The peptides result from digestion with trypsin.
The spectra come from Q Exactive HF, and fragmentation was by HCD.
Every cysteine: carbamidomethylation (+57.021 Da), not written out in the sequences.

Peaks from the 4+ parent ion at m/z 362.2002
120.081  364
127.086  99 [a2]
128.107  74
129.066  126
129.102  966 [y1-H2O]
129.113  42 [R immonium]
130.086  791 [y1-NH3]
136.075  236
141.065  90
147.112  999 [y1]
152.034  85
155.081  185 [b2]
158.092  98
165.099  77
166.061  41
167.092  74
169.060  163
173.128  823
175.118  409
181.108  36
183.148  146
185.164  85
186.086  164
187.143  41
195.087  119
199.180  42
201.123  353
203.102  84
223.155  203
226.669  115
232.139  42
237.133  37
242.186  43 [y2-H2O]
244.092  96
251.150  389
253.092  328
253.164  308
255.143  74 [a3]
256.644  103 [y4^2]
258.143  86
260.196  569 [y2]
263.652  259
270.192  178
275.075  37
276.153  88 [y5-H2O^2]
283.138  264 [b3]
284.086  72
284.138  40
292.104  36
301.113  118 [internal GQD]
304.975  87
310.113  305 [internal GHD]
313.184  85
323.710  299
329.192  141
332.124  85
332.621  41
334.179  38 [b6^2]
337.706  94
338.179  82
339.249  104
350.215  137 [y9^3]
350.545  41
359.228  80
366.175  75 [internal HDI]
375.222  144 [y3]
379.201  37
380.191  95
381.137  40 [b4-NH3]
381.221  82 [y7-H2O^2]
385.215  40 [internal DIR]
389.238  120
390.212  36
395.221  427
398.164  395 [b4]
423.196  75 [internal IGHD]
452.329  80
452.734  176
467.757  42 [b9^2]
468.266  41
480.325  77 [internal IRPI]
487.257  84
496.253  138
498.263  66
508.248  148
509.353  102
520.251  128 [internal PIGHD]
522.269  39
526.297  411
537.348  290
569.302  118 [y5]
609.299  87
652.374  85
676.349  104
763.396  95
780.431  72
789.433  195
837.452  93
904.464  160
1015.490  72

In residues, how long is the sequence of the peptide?
13 residues in total.

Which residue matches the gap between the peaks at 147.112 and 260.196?
Difference 113.084, in line with leucine or isoleucine (L/I) (residue mass 113.084).

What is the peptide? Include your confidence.
PGQDIRPIGHDIK (0.99)

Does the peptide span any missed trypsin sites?
Count: 0.

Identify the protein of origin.
Gephyrin (Gphn, Q8BUV3), residues 486 to 498.

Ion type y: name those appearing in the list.
y1, y2, y3, y4, y5 and y9.